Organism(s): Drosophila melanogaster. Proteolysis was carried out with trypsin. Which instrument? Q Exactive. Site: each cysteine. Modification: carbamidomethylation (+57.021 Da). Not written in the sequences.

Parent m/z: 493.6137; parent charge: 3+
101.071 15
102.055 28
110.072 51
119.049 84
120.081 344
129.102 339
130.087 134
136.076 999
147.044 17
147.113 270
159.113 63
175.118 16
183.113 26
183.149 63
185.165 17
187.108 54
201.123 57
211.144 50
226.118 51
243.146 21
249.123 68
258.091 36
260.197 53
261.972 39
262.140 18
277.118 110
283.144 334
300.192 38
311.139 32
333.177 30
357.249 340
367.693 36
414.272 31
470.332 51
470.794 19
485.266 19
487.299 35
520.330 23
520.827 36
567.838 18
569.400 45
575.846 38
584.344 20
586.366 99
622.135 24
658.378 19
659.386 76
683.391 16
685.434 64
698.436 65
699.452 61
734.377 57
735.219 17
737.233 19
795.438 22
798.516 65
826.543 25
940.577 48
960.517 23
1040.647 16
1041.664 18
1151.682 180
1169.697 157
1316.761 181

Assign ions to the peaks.
y1 147.113, y2 260.197, y3 357.249, y4 470.332, y5 569.400, y6 698.436, y7 826.543, y8 940.577, y8++ 470.794, y9++ 520.330, y11++ 658.378, b2 311.139, y1-H2O 129.102, y1-NH3 130.087, y10-H2O++ 575.846, a2 283.144, internal LP-CO 183.149, internal LP 211.144, internal NK 243.146, internal FE-CO 249.123, internal FE 277.118, imm E 102.055, imm F 120.081, imm Y 136.076

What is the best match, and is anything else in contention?
YFEVNKEVLPLK (very strong, 99%)